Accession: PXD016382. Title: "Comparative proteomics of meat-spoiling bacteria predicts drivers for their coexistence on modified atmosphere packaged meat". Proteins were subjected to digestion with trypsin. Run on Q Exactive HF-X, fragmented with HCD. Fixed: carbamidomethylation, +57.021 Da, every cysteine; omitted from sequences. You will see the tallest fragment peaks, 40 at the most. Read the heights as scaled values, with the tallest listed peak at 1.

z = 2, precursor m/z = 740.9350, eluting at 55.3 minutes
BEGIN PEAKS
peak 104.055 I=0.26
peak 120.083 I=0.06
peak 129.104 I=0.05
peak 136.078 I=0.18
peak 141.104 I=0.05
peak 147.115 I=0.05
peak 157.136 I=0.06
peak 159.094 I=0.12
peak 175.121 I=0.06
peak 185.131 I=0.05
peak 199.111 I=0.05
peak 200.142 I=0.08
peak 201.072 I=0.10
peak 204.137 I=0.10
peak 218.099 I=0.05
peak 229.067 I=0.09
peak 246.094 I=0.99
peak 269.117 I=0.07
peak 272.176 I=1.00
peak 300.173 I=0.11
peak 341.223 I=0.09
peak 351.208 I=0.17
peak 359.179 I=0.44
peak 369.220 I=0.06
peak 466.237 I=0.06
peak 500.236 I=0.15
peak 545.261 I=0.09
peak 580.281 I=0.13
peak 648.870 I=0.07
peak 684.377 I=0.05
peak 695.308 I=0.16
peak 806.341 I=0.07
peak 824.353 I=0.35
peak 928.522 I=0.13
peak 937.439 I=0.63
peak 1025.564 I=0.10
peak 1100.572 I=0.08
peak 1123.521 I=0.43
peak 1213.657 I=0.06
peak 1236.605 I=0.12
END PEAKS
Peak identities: 272.18 y2, 928.52 y8, 648.87 y12++, 175.12 y1, 369.22 internal PTGI, 157.14 a2, 185.13 b2
Likeliest peptide: LAPTGISLEVIDPR (prob. 90%)
Formula: C66H113N17O21; Theoretical neutral mass: 1479.8297 Da; Backbone bonds with an ion: 4 of 13; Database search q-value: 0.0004; Protein match: Alpha-ketoacid dehydrogenase subunit beta (CKN69_08865, A0A2R7ZVS2); Species: Carnobacterium divergens; Precursor neutral mass: 1479.855 Da
Probably mixed in: MNLWLEDNDFGK, 2+, precursor 741.35. Ions: 147.12 y1, 204.14 y2, 246.09 b2, 351.21 y3, 359.18 b3, 466.24 y4, 545.26 b4, 580.28 y5, 695.31 y6, 824.35 y7, 937.44 y8, 1123.52 y9, 1236.61 y10